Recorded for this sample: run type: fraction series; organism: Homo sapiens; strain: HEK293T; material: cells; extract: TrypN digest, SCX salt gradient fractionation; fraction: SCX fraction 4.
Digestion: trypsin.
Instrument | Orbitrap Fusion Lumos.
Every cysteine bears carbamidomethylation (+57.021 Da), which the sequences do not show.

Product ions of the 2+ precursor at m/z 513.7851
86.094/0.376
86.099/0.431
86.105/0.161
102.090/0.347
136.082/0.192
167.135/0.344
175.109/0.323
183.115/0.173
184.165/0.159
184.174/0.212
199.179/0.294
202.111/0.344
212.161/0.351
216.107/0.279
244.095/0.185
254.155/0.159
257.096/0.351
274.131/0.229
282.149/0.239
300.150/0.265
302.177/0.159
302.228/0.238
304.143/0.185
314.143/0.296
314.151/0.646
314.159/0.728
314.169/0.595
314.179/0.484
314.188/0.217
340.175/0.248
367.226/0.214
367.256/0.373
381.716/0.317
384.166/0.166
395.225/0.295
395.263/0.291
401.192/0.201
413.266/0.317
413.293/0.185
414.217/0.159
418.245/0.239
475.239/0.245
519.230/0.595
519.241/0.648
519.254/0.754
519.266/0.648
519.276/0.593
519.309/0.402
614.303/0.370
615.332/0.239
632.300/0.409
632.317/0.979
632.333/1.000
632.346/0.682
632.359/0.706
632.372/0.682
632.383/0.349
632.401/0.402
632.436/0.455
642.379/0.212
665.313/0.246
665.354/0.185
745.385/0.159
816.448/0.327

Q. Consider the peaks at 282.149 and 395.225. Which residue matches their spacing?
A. The difference is 113.076, which corresponds to leucine or isoleucine (L/I), residue mass 113.084.

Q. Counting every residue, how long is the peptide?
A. 9 residues in total.

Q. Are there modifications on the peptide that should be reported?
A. Yes. Mods: cyclisation to pyroglutamate on the N-terminus.

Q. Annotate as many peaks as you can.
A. 86.099 imm L/I; 183.115 a2; 254.155 a3; 282.149 b3; 367.226 a4; 395.225 b4; 401.192 y3-NH3; 519.254 y4; 614.303 y5-H2O; 615.332 y5-NH3; 632.333 y5; 816.448 y7

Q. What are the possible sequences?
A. (pyro)-QVALLTNER
Certainty: 99%